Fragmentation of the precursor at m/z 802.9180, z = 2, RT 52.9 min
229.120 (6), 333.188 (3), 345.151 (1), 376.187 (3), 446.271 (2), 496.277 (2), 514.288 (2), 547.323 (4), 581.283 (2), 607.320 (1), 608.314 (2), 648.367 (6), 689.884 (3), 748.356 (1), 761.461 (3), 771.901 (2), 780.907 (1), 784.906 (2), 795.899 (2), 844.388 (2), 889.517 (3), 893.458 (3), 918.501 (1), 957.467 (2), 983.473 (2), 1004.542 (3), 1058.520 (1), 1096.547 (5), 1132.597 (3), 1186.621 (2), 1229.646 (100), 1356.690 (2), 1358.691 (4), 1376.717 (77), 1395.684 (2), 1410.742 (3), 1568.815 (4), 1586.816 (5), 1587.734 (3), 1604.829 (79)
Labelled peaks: y3 (333.19), y4 (446.27), y5 (547.32), y6 (648.37), y7 (761.46), y8 (889.52), y9 (1004.54), y10 (1132.60), y11 (1229.65), y12 (1376.72), b2 (229.12), b3 (376.19), b7 (844.39), b8 (957.47), b9 (1058.52), y12-H2O (1358.69), b12-NH3 (1356.69), prec (1604.83)
Candidate: VEFPQDQLTTLTGR [firm, 99%]
Monoisotopic mass: 1603.8206 Da
Protein match: Malate dehydrogenase, mitochondrial (MDH2, Q32LG3)

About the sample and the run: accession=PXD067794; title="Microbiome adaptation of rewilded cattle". The sample was prepared from Bos taurus. The sample: material: feces; setting: rewilded free-ranging herd, forest and coastal foraging; extract: microbial cell protein, in-gel tryptic digest. For digestion, trypsin was used. The mass spectrometer used for acquisition was timsTOF Pro.